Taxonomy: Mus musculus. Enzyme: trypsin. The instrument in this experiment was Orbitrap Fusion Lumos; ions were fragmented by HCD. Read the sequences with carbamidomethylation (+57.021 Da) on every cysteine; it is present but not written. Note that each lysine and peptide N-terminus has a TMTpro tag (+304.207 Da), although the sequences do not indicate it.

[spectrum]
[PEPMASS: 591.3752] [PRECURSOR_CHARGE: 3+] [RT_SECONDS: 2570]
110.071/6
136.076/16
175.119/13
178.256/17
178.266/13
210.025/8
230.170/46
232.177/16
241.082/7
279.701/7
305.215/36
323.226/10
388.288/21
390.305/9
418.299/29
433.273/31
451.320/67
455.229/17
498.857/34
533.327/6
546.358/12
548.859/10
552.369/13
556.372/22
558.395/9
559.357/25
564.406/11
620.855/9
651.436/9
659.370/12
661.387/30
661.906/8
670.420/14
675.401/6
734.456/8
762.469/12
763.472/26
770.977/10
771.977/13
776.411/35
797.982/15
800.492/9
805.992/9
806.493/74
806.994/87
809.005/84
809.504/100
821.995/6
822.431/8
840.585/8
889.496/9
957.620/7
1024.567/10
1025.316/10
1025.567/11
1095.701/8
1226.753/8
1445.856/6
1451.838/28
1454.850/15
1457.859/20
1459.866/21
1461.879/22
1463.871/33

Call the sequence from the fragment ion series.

The neutral mass is 1771.104 Da for the 3+ precursor at m/z 591.3752.

Here is the b series, read from the N-terminus and starting from a proton (1.007):
b1 433.273: +432.266 = Q with the terminal +304.21
b2 546.358: +113.085 = L/I
b3 661.387: +115.029 = D
b4 776.411: +115.024 = D
b5 889.496: +113.085 = L/I
Last b -> MH+ - H2O (whole peptide): 864.60 = tentatively K(+304.21) + K(+304.21)

Partial sequence: QLDDL<gap 864.60>. L = Leu or Ile.

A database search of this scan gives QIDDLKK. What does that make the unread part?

K[+304.2071]K[+304.2071] weighs 864.604, for the gap of 864.60.
Its calculated mass is 1771.103 Da, and the precursor gives 1771.104.

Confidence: 0.99
What each peak is: 451.320 [y1]; 498.857 [y3++]; 556.372 [y4++]; 1226.753 [y5]; 670.420 [y6++]; 433.273 [b1]; 546.358 [b2]; 661.387 [b3]; 776.411 [b4]; 889.496 [b5]; 661.906 [y6-NH3++]; 305.215 [tag ion]